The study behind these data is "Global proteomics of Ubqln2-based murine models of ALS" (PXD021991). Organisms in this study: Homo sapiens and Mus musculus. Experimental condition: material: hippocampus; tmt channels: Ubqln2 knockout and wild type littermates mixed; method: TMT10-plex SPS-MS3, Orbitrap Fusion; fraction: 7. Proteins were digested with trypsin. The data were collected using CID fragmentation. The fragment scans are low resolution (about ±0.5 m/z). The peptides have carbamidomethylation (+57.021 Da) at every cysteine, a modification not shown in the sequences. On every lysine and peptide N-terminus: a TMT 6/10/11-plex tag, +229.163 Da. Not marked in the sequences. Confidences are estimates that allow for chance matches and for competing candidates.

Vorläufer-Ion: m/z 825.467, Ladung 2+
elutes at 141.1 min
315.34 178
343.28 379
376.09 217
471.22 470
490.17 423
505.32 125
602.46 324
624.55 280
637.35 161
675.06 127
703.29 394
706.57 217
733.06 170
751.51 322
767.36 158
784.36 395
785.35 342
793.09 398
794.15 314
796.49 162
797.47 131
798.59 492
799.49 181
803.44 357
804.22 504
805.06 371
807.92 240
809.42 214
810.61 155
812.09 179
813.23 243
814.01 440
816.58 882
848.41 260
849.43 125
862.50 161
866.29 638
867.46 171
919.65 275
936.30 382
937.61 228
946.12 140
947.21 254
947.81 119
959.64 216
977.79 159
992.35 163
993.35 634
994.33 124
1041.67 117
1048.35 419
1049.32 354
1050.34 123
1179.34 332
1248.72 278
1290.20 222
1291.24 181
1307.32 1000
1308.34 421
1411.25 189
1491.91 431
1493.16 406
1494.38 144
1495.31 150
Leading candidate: IQMTYPLQGLTR [80%]; or something else [20%]
Neutral mass: 1648.919 Da
Annotated peaks: a1 = 315.34, b1 = 343.28, b2 = 471.22, b3 = 602.46, b4 = 703.29, y7-NH3 = 767.36, y7 = 784.36, precursor-H2O 2+ = 816.58, b5-H2O = 848.41, b5 = 866.29, b5 iso1 = 867.46, y8 = 947.21, y9 = 1048.35, y9 iso1 = 1049.32, y10 = 1179.34, y11 = 1307.32, y11 iso1 = 1308.34